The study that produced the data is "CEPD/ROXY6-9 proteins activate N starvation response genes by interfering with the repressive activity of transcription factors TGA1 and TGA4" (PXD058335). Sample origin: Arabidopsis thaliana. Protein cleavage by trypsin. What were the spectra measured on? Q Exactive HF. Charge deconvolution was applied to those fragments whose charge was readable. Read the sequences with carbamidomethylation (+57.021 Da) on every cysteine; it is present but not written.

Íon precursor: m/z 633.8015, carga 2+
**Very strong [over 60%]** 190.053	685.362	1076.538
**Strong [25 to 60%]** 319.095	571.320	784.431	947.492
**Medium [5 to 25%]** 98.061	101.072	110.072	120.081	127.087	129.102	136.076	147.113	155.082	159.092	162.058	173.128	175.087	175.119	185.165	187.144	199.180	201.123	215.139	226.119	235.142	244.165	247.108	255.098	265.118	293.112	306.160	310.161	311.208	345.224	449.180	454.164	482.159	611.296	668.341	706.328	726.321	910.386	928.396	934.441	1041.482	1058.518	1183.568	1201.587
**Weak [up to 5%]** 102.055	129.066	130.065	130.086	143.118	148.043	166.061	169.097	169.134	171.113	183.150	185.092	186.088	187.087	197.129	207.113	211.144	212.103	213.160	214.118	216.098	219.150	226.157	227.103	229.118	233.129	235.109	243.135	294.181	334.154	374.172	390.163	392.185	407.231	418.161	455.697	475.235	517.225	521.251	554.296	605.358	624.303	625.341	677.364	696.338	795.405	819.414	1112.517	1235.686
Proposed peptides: {"GPALW(ox)DIYCR": "tentative"}
Ion assignments:
mz,ion
175.12,y(1)
611.30,y(4)
726.32,y(5)
928.40,y(6)
1041.48,y(7)
521.25,y(7)++
1112.52,y(8)
155.08,b(2)
226.12,b(3)
910.39,y(6)-H2O
455.70,y(6)-H2O++
127.09,a(2)
136.08,immonium Y
159.09,immonium W